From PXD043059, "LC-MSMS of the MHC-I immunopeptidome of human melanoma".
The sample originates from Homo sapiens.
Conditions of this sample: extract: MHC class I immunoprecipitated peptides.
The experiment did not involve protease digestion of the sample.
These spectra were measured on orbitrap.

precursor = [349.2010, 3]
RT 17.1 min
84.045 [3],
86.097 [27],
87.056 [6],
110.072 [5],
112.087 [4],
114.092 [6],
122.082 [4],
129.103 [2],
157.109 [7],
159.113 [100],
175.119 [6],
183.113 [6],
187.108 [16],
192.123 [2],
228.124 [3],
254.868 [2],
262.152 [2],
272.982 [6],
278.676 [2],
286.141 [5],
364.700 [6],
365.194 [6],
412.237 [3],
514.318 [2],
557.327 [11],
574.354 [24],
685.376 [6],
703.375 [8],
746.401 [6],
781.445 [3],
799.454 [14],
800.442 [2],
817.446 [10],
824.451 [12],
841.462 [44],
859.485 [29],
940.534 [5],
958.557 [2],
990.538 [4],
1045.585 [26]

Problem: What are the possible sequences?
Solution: SVIGDRRSR
Est. probability: 0.99

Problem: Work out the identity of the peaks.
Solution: imm. L/I (86.097); imm. R-NH3 (112.087); y1-H2O (157.109); a2 (159.113); y1 (175.119); b2 (187.108); y2 (262.152); y4-H2O++ (278.676); int(IGD) (286.141); y6-H2O++ (364.700); y6-NH3++ (365.194); y4-NH3 (557.327); y4 (574.354); y6 (746.401); y7 (859.485); y8 (958.557); prec (1045.585)

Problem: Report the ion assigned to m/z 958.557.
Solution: The ion at m/z 958.557 is y8, corresponding to the last 8 residues (VIGDRRSR), charge 1+.

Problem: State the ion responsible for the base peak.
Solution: Peak at m/z 159.113, assigned a2: the first 2 residues (SV), charge 1+, minus CO.

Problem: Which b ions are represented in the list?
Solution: b2.

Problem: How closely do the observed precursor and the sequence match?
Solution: The deviation from the calculated m/z of 349.2002 is +2.2 ppm.